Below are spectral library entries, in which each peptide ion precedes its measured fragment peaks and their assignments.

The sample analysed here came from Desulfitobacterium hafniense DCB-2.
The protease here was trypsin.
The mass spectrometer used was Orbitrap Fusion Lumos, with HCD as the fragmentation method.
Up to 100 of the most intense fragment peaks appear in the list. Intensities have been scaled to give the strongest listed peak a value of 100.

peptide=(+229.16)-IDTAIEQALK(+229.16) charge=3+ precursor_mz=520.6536
101.07 / 7% Q immonium
102.06 / 15% E immonium
110.07 / 5%
120.08 / 10%
133.09 / 14%
136.08 / 11%
155.08 / 4%
157.13 / 5%
158.05 / 5%
173.15 / 3%
175.12 / 3%
177.11 / 2%
178.12 / 3%
178.25 / 18%
178.26 / 4%
183.11 / 4%
183.15 / 3%
184.10 / 3%
195.08 / 2%
199.18 / 3%
201.09 / 6%
201.12 / 3%
209.13 / 3%
212.10 / 3%
215.14 / 3%
219.11 / 3%
229.08 / 62%
230.17 / 56% tag ion
236.14 / 3%
237.12 / 3%
237.17 / 5%
240.10 / 20%
240.14 / 3%
243.13 / 5%
248.64 / 3%
258.11 / 6%
266.16 / 2%
273.21 / 3%
301.21 / 4%
310.14 / 4%
311.14 / 3%
311.17 / 3%
314.17 / 5% int(AIE)
315.26 / 7% a1
330.24 / 5%
330.27 / 2%
335.73 / 6%
342.17 / 49%
343.26 / 14% b1
349.24 / 3%
351.17 / 4%
358.23 / 24%
376.28 / 92% y1
377.24 / 6%
386.26 / 5%
393.23 / 4%
414.26 / 3%
434.26 / 56%
442.32 / 3%
455.25 / 6%
457.30 / 4%
458.28 / 22% b2
464.27 / 4%
473.33 / 87%
488.31 / 7%
489.36 / 56% y2
493.30 / 27%
503.32 / 5%
505.32 / 7%
515.30 / 3%
531.34 / 5% a3
541.32 / 6% b3-H2O
558.35 / 2%
559.33 / 30% b3
560.40 / 32% y3
586.34 / 5%
586.41 / 16%
602.37 / 16% a4
612.36 / 6% b4-H2O
616.40 / 9%
630.37 / 100% b4
643.38 / 3%
644.40 / 7%
671.43 / 9% y4-NH3
677.39 / 3%
688.46 / 12% y4
699.50 / 4%
715.46 / 6% a5
743.45 / 40% b5
759.43 / 8%
760.48 / 3%
777.46 / 3%
782.46 / 4%
799.49 / 3% y5-H2O
817.50 / 4% y5
831.52 / 4%
844.50 / 3% a6
872.49 / 14% b6
873.50 / 15% b6 13C
1001.56 / 3%
Reliability: firm, 99%

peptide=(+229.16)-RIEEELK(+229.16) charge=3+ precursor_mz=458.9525
102.06 / 25% E immonium
110.07 / 25%
136.08 / 5%
155.12 / 4%
158.09 / 4%
171.15 / 4%
173.15 / 3%
175.12 / 8%
178.25 / 10%
178.26 / 4%
193.64 / 8% b1^2
197.13 / 5%
206.66 / 15%
215.14 / 3%
218.15 / 7%
219.15 / 7%
222.16 / 10%
230.17 / 60% tag ion
230.18 / 6%
236.18 / 3%
241.08 / 6%
243.13 / 8%
248.18 / 3%
259.09 / 3%
300.71 / 15%
307.17 / 100%
314.70 / 19% b3^2
321.17 / 35%
329.24 / 3%
331.22 / 4%
335.68 / 7%
344.25 / 5%
345.20 / 5%
349.68 / 18%
358.23 / 8%
359.21 / 3%
360.24 / 5%
365.23 / 20%
369.25 / 12%
376.28 / 87% y1
379.23 / 11% b4^2
385.21 / 6%
386.27 / 4% b1
416.24 / 3%
426.29 / 12%
429.75 / 23%
443.75 / 19% b5^2
444.78 / 3%
452.75 / 4%
453.28 / 4%
454.34 / 9%
470.31 / 4%
476.27 / 14%
482.33 / 22% b2-NH3
486.29 / 6%
489.36 / 42% y2
491.30 / 9%
500.29 / 6% b6^2
504.27 / 10%
509.29 / 19%
573.34 / 11%
578.34 / 31%
583.38 / 6%
600.35 / 6%
600.40 / 8% y3-H2O
600.85 / 8%
602.35 / 5%
608.86 / 26%
609.36 / 48%
611.37 / 43% b3-NH3
613.33 / 7%
618.41 / 16% y3
624.36 / 5%
628.40 / 4% b3
630.37 / 4%
638.87 / 5%
641.33 / 5%
677.40 / 8%
698.35 / 6%
712.42 / 5%
729.44 / 5% y4-H2O
734.43 / 8%
740.42 / 24% b4-NH3
747.45 / 11% y4
757.44 / 8% b4
841.46 / 5%
858.49 / 14% a5
869.46 / 21% b5-NH3
876.49 / 5% y5
886.49 / 18% b5
971.58 / 8% a6
982.55 / 3% b6-NH3
989.57 / 3% y6
999.57 / 8% b6
1016.60 / 5%
1017.59 / 5%
1058.59 / 8%
1061.59 / 4%
1062.58 / 4%
1066.60 / 7%
Reliability: firm, 99%

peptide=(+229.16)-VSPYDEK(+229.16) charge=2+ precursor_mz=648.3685
110.07 / 3%
136.08 / 2% Y immonium
156.12 / 2%
157.10 / 3% int(SP-CO)
173.15 / 9%
175.12 / 1%
176.16 / 3%
178.25 / 4%
178.26 / 6%
185.09 / 2% int(SP)
186.15 / 9%
188.16 / 3%
188.17 / 1%
222.16 / 1%
229.17 / 1%
230.17 / 100% tag ion
230.18 / 4%
233.13 / 3% int(PY-CO)
261.12 / 2% int(PY)
298.10 / 1%
301.21 / 1%
301.24 / 30% a1
313.24 / 1%
328.26 / 1%
329.24 / 30% b1
330.27 / 2%
332.19 / 2%
333.19 / 1%
345.20 / 1%
350.20 / 1%
372.28 / 2%
376.15 / 4% int(PYD)
376.28 / 20% y1
388.28 / 6% a2
398.26 / 2% b2-H2O
414.29 / 1%
416.27 / 21% b2
440.74 / 2% y5^2
463.18 / 3% int(SPYD)
465.23 / 1%
466.23 / 2%
487.23 / 1%
487.31 / 4% y2-H2O
505.32 / 32% y2
545.31 / 1%
584.33 / 6%
586.41 / 1%
601.32 / 2%
620.35 / 11% y3
628.29 / 1%
633.36 / 2%
639.36 / 2% precursor-H2O^2
651.30 / 1%
672.35 / 2%
676.39 / 3% b4
694.40 / 1%
722.34 / 1%
725.35 / 3%
783.41 / 7% y4
791.36 / 1%
791.42 / 20% b5
801.40 / 2%
812.38 / 3%
880.46 / 28% y5
892.47 / 1% a6
920.46 / 3% b6
937.48 / 2%
938.47 / 4%
949.48 / 3% y6-H2O
967.50 / 28% y6
1066.57 / 6%
1110.58 / 1%
1120.59 / 2%
1122.60 / 3%
1123.59 / 6%
1137.60 / 10%
1140.61 / 28%
Reliability: firm, 99%

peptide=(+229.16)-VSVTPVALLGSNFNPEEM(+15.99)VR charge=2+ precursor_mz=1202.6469
158.09 / 6% y1-NH3
169.13 / 7% int(PV-CO)
175.12 / 19% y1
175.16 / 3%
176.16 / 3%
178.25 / 6%
188.16 / 7%
197.13 / 8% int(PV)
199.11 / 3% int(TP)
227.10 / 7% int(PE)
229.17 / 3%
230.17 / 88% tag ion
230.18 / 4%
257.16 / 3% y2-NH3
268.17 / 14% int(PVA)
272.17 / 3%
274.19 / 7% y2
298.18 / 4% int(VTP)
300.17 / 4%
301.24 / 48% a1
324.12 / 3%
329.24 / 65% b1
353.26 / 3%
356.15 / 10% int(PEE)
357.23 / 18% y3-CH4SO
369.21 / 5% int(TPVA)
372.28 / 6%
381.25 / 8% int(PVAL)
386.26 / 3%
388.12 / 3%
388.28 / 13% a2
398.26 / 9% b2-H2O
406.17 / 2% int(GSNF)
415.27 / 3%
416.27 / 100% b2
416.30 / 3%
438.27 / 4%
439.18 / 9%
442.28 / 4%
464.29 / 3%
466.34 / 2%
469.34 / 7%
482.30 / 2%
485.33 / 3%
486.27 / 16% y4-CH4SO
486.34 / 3%
487.35 / 36% a3
497.33 / 13% b3-H2O
503.19 / 3%
514.26 / 3%
515.34 / 75% b3
538.25 / 3%
550.27 / 3% y4
555.28 / 3%
572.36 / 19%
572.40 / 8%
588.39 / 18% a4
598.38 / 14% b4-H2O
616.39 / 71% b4
651.44 / 5%
684.33 / 3%
695.34 / 7%
695.43 / 5% b5-H2O
712.36 / 23% y6-CH4SO
740.36 / 3%
784.51 / 8% a6
809.38 / 16%
812.51 / 29% b6
826.41 / 7% y7-CH4SO
855.55 / 4% a7
883.55 / 29% b7
900.17 / 2%
968.64 / 3% a8
973.47 / 6% y8-CH4SO
996.63 / 21% b8
1070.49 / 7%
1087.52 / 11% y9-CH4SO
1109.71 / 14% b9
1127.62 / 8%
1148.63 / 3%
1166.74 / 3% b10
1170.64 / 19% precursor-CH4SO^2
1174.55 / 12% y10-CH4SO
1231.57 / 28% y11-CH4SO
1344.65 / 22% y12-CH4SO
1367.82 / 4% b12
1457.74 / 18% y13-CH4SO
1497.37 / 3%
1528.77 / 22% y14-CH4SO
1573.19 / 3%
1600.93 / 3%
1627.84 / 4% y15-CH4SO
1638.87 / 3%
1639.86 / 3%
1682.85 / 3%
1707.87 / 3%
1724.74 / 4%
1724.90 / 45% y16-CH4SO
1781.92 / 4%
1825.94 / 5% y17-CH4SO
Reliability: firm, 99%